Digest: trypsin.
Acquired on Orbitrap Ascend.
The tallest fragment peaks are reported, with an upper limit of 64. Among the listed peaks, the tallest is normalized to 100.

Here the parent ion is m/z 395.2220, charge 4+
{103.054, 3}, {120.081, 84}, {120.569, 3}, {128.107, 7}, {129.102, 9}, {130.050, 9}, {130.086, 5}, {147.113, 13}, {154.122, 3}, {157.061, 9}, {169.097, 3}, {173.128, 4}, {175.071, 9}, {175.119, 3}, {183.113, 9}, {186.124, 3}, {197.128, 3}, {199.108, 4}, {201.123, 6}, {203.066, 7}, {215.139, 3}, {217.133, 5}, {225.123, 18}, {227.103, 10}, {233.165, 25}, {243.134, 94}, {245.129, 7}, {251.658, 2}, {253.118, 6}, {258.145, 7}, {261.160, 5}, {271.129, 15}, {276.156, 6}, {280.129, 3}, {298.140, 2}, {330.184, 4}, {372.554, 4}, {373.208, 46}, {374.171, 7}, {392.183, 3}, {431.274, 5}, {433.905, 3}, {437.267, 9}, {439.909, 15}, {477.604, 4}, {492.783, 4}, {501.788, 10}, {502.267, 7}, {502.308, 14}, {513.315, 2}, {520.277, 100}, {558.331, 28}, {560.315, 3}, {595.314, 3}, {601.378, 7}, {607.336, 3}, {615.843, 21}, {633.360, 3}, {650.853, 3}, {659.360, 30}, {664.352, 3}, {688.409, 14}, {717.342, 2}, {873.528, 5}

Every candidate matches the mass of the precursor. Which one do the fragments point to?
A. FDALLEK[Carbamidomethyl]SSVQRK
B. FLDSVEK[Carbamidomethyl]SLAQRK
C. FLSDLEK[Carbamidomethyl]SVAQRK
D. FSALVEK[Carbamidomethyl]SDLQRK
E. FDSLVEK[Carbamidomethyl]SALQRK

FLSDLEK[Carbamidomethyl]SVAQRK, listed as C. Matched b and y ions by option: 4 for A, 10 for B, 16 for C, 3 for D and 5 for E.

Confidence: very likely
Peak labels: 147.113: y1 +K, 431.274: y3 +QR, 502.308: y4 +A, 251.658: y4^2+, 601.378: y5 +V, 688.409: y6 +S, 873.528: y7 +K[Carbamidomethyl], 437.267: y7^2+, 501.788: y8^2+ +E, 558.331: y9^2+ +L, 372.554: y9^3+, 615.843: y10^2+ +D, 659.360: y11^2+ +S, 439.909: y11^3+, 477.604: y12^3+ +L, 261.160: b2 +FL, 129.102: y1-18, 130.086: y1-17, 492.783: y8-18^2+, 607.336: y10-17^2+, 650.853: y11-17^2+, 330.184: b3-18, 233.165: a2, 173.128: int(LS-28), 175.071: int(SD-28), 183.113: int(LS-18), 201.123: int(LS), 203.066: int(SD), 215.139: int(LE-28), 225.123: int(LE-18), 243.134: int(LE), 258.145: int(SVA), 120.081: F immonium